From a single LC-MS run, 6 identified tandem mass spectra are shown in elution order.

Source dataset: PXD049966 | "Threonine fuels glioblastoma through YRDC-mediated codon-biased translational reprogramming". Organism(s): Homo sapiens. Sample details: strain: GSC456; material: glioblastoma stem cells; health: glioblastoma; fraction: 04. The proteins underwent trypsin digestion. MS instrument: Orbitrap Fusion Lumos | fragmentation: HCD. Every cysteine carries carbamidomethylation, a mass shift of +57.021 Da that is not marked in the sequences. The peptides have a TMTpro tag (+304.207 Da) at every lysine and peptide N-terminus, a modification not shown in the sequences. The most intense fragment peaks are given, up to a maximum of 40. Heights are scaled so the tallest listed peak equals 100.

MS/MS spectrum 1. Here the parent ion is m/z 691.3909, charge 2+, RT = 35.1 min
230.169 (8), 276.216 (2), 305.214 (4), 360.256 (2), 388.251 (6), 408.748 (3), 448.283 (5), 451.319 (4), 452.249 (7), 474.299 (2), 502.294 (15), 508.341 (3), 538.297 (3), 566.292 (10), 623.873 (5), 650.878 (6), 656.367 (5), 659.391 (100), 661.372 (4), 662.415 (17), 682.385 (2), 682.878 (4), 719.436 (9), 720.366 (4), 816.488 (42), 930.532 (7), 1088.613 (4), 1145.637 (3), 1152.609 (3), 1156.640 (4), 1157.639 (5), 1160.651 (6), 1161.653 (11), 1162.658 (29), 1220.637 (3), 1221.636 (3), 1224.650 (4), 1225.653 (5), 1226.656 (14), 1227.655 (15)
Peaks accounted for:
451.319 → y1
508.341 → y2
662.415 → y4
719.436 → y5
816.488 → y6
408.748 → y6++
930.532 → y7
452.249 → b1
566.292 → b2
720.366 → b4
502.294 → b2-CH4SO
656.367 → b4-CH4SO
538.297 → a2
659.391 → precursor-CH4SO++
682.385 → precursor-H2O++
682.878 → precursor-NH3++
305.214 → tag ion
Candidates, best first: {"M[+15.9949]NPGPGGK": "confident, 99%"}
Calculated mass: 1380.7681 Da
Species: Homo sapiens

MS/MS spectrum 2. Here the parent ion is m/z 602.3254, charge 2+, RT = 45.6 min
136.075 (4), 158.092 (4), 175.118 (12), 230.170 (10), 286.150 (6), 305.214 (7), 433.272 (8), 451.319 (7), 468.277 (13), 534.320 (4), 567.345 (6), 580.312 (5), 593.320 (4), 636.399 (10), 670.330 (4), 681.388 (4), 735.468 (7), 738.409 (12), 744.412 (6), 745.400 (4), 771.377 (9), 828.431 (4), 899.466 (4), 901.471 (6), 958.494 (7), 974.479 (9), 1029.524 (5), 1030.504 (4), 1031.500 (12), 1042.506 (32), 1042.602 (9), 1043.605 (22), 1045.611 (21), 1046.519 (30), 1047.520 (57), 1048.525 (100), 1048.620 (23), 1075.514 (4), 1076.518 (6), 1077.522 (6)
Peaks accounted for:
175.118 → y1
670.330 → y6
771.377 → y7
433.272 → b1
534.320 → b2
681.388 → b3
738.409 → b4
901.471 → b5
958.494 → b6
1029.524 → b7
158.092 → y1-NH3
286.150 → y3-NH3
593.320 → precursor-H2O++
136.075 → Imm-Y
305.214 → tag ion
Candidates, best first: {"QTFGYGAR": "confident, 99%"}
Calculated mass: 1202.6369 Da
Species: Homo sapiens

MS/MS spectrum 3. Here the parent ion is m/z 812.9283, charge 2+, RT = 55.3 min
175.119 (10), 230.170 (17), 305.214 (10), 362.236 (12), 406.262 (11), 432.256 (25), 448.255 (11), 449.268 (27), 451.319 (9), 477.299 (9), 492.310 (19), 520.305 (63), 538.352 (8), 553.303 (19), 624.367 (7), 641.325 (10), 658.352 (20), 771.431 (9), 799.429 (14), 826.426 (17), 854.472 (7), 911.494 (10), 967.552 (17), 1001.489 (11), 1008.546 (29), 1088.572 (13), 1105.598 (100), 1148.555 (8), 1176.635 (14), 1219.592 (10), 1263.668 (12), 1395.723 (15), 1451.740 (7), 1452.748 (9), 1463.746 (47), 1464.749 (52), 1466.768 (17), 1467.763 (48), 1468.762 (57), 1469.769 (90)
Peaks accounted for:
451.319 → y1
538.352 → y2
799.429 → y4
1001.489 → y6
1148.555 → y7
1219.592 → y8
406.262 → b1
477.299 → b2
624.367 → b3
826.426 → b5
305.214 → tag ion
Candidates, best first: {"TAFSDCTSK": "fairly confident, 90%"}
Calculated mass: 1623.8424 Da
Species: Homo sapiens
Probably mixed in: GSAPPGPVPEGSIR (2+), giving y1 175.119, y4 432.256, b2 449.268, b3 520.305, y6 658.352, b6 771.431, y8 854.472, y9 911.494, b8 967.552, y10 1008.546, y11 1105.598, y12 1176.635, y13 1263.668

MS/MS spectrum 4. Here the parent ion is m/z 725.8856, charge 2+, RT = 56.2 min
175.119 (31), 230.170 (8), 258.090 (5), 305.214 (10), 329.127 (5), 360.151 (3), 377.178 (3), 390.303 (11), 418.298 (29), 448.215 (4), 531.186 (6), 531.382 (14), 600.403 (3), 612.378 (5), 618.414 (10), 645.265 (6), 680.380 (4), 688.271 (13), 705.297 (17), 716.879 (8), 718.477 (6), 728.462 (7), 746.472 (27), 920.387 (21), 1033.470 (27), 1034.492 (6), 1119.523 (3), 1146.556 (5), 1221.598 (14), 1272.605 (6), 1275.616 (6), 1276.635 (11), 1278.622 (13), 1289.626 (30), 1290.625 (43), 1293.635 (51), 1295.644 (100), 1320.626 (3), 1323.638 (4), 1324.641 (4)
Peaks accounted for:
175.119 → y1
377.178 → y3
448.215 → y4
705.297 → y6
920.387 → y8
1033.470 → y9
418.298 → b1
531.382 → b2
618.414 → b3
746.472 → b4
360.151 → y3-NH3
688.271 → y6-NH3
600.403 → b3-H2O
728.462 → b4-H2O
390.303 → a1
718.477 → a4
716.879 → precursor-H2O++
258.090 → int PC
329.127 → int PCA
531.186 → int PCASD
305.214 → tag ion
Candidates, best first: {"LLSQPCASDR": "confident, 99%"}
Calculated mass: 1449.7571 Da
Species: Homo sapiens

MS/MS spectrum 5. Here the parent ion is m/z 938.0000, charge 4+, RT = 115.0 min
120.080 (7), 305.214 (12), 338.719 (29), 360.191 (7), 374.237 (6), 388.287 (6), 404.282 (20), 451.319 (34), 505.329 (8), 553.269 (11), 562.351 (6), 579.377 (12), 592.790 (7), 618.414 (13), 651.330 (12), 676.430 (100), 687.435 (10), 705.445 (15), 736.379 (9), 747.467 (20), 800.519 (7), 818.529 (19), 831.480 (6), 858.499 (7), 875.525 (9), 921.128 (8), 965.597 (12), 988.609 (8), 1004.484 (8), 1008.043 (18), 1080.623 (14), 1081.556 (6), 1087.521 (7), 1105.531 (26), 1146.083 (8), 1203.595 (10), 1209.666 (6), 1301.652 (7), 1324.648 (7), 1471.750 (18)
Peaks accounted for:
451.319 → y1
579.377 → y2
676.430 → y3
338.719 → y3++
747.467 → y4
374.237 → y4++
875.525 → y5
988.609 → y6
505.329 → b2
618.414 → b3
705.445 → b4
818.529 → b5
965.597 → b6
1080.623 → b7
1209.666 → b8
1008.043 → b12++
1081.556 → b13++
1146.083 → b14++
1203.595 → b15++
1324.648 → b17++
562.351 → y2-NH3
858.499 → y5-NH3
687.435 → b4-H2O
800.519 → b5-H2O
120.080 → Imm-F
305.214 → tag ion
Candidates, best first: {"TVLSLFDEEEDKM[+15.9949]EDQNIIQAPQK": "confident, 99%"}
Calculated mass: 3747.9699 Da

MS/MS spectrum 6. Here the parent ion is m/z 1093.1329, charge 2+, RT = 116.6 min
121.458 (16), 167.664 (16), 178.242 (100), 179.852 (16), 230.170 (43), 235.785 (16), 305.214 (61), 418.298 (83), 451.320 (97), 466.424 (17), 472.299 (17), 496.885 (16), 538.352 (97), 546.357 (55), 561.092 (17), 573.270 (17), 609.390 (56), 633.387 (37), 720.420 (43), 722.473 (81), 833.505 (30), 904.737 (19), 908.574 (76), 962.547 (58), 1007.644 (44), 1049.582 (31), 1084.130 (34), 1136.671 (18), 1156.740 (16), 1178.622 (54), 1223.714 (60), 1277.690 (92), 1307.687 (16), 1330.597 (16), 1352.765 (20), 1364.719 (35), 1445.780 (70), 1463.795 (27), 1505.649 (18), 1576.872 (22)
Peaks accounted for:
451.320 → y1
538.352 → y2
609.390 → y3
722.473 → y4
908.574 → y6
1007.644 → y7
1223.714 → y9
1352.765 → y10
418.298 → b1
546.357 → b2
633.387 → b3
720.420 → b4
833.505 → b5
962.547 → b6
1049.582 → b7
1178.622 → b8
1277.690 → b9
1364.719 → b10
1463.795 → b11
1576.872 → b12
1445.780 → b11-H2O
1084.130 → precursor-H2O++
305.214 → tag ion
Candidates, best first: {"LQSSLESEVSVLASK": "confident, 99%"}
Calculated mass: 2184.2499 Da
Species: Homo sapiens